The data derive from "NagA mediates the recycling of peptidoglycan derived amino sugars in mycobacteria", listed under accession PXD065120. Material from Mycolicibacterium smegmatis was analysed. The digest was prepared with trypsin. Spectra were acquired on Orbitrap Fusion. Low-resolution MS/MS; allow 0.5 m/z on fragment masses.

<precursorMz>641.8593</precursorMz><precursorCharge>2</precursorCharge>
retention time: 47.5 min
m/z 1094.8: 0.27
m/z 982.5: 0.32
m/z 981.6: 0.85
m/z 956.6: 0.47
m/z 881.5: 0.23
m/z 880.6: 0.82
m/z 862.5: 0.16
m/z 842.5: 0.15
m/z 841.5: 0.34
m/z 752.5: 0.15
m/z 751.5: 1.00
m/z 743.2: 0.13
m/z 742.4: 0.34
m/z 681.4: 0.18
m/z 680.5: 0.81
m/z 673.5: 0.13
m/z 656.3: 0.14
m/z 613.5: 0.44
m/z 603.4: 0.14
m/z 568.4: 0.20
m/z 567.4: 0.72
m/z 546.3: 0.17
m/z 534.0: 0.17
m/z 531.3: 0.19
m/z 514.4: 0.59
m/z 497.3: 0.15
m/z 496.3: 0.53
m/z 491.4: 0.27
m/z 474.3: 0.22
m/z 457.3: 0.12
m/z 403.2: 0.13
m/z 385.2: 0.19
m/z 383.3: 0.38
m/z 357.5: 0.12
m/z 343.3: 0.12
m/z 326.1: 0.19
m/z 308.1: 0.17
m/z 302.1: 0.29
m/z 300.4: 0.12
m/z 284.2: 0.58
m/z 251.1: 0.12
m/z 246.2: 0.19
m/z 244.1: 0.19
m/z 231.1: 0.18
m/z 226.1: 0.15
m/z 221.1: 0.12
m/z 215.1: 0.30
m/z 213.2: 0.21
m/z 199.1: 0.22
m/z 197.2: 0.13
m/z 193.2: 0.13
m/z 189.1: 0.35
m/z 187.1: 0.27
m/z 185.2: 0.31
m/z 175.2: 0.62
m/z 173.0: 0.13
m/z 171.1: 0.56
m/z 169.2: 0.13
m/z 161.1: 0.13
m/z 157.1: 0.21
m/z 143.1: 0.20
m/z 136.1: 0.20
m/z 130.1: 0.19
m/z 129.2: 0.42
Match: STLTEALALHAR, 99%
Modified residues: none; Calculated mass: 1281.7041 Da; Precursor error: -0.0 ppm; Bond coverage: 10 of 11; From protein: Peptide chain release factor 3 (prfC, I7F834); Taxon: Mycolicibacterium smegmatis; Precursor neutral mass: 1281.704 Da
What each peak is:
- y1, 175.2
- y2, 246.2
- y3, 383.3
- y4, 496.3
- y5, 567.4
- y6, 680.5
- y7, 751.5
- y8, 880.6
- y9, 981.6
- y9^2+, 491.4
- y10, 1094.8
- b2, 189.1
- b3, 302.1
- b4, 403.2
- b6, 603.4
- y1-H2O, 157.1
- b2-H2O, 171.1
- b3-H2O, 284.2
- b5-H2O, 514.4
- a2, 161.1
- y4 13C, 497.3
- y5 13C, 568.4
- y6 13C, 681.4
- y7 13C, 752.5
- y8 13C, 881.5
- y9 13C, 982.5